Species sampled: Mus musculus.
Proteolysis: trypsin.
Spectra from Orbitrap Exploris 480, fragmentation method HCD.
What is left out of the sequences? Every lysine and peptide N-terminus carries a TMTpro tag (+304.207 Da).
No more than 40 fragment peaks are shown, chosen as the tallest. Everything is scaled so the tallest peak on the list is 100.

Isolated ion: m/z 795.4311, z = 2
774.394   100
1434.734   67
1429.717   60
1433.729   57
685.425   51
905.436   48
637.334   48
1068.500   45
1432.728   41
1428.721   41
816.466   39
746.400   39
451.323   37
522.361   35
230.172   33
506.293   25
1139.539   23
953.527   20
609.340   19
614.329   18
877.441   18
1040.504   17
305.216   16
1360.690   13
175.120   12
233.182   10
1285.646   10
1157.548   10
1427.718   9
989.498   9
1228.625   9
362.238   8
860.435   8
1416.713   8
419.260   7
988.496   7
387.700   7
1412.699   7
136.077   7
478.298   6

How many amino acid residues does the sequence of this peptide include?
Residue count: 9.

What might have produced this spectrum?
GGSMHMYAK
Conf.: 0.99

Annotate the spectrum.
immonium Y 136.08; cleaved tag 305.22; b1 362.24; b5 2+ 387.70; b2 419.26; y1 451.32; a3 478.30; b3 506.29; y2 522.36; a4 609.34; b4 637.33; y3 685.43; a5 746.40; b5 774.39; y4 816.47; a6 877.44; b6 905.44; y5 953.53; a7 1040.50; b7 1068.50; b8 1139.54; y8 1228.63

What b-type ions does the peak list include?
b1, b2, b3, b4, b5, b6, b7 and b8.